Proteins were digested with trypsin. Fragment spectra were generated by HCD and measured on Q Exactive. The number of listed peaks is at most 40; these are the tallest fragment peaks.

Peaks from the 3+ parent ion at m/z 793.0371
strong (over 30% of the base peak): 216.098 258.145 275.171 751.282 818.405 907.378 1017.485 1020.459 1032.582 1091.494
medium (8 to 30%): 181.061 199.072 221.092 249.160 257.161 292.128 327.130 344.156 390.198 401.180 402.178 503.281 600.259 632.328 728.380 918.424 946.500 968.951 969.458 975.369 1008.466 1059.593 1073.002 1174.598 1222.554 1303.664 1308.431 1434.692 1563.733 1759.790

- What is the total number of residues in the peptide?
  Length: 20 residues.

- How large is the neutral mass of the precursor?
  The expression (m/z − 1.00728) × 3 evaluates to 2376.089 Da.

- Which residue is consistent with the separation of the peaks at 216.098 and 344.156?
  gap=128.058; residue=glutamine (Q); residue mass=128.059

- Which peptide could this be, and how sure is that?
  SQQPTGSQEMEDLKWELDQK
Confidence in the match: secure

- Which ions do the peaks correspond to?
  y2 at 275.171, y3 at 390.198, y4 at 503.281, y5 at 632.328, y6 at 818.405, y7 at 946.500, y11 at 1434.692, y12 at 1563.733, y15++ at 918.424, y16++ at 968.951, y17++ at 1017.485, b2 at 216.098, b3 at 344.156, y2-H2O at 257.161, y2-NH3 at 258.145, y17-H2O++ at 1008.466, y18-NH3++ at 1073.002, b2-NH3 at 199.072, b3-NH3 at 327.130, internal-PTGSQE at 600.259, y16++ M+1 at 969.458

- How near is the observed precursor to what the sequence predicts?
  Calculation gives m/z 793.0374, hence an error of -0.4 ppm.

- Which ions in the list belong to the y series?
  y2, y3, y4, y5, y6, y7, y11, y12, y15, y16 and y17.

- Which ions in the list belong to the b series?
  b2 and b3.